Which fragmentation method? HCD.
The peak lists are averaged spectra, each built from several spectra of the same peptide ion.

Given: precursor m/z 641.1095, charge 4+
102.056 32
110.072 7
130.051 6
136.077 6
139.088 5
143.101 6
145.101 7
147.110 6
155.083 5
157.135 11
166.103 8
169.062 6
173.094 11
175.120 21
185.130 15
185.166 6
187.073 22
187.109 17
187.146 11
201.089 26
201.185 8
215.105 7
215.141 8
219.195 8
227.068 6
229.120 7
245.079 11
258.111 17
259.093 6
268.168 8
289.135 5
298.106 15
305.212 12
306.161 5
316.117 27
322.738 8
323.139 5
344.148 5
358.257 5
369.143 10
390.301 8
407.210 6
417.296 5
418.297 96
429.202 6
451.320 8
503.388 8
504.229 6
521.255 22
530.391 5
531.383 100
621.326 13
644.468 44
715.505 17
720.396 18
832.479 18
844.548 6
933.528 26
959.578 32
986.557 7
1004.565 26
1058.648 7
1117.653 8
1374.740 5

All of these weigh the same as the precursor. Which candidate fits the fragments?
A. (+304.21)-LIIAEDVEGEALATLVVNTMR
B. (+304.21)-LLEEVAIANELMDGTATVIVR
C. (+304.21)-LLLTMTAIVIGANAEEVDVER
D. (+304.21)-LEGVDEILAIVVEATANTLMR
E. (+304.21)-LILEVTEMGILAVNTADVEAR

Chosen: A ((+304.21)-LIIAEDVEGEALATLVVNTMR). Match counts for b and y ions: 16 for A, 4 for B, 4 for C, 3 for D and 4 for E.

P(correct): 99%
Assigned peaks:
531.383,b2
418.297,b1
644.468,b3
102.056,imm. E
959.578,b6
316.117,internal AED
933.528,y8
1004.565,y9
201.089,internal AE
521.255,y4
187.073,internal EG
175.120,y1
832.479,y7
187.109,internal DV-28
258.111,internal GEA
715.505,b4
185.130,internal IA
298.106,internal AED-18
305.212,tag ion
173.094,internal AT
187.146,internal TL-28
245.079,internal ED
157.135,internal IA-28
390.301,a1
215.141,internal TL
1117.653,y10
503.388,a2
1058.648,b7
145.101,internal AT-28
229.120,internal VE
215.105,internal DV
986.557,y9-18
407.210,y3
844.548,b5
429.202,internal IAED
227.068,internal ED-18
169.062,internal EG-18
504.229,y4-17
289.135,y2-17
306.161,y2
344.148,internal EDV
155.083,internal AT-18
1374.740,y13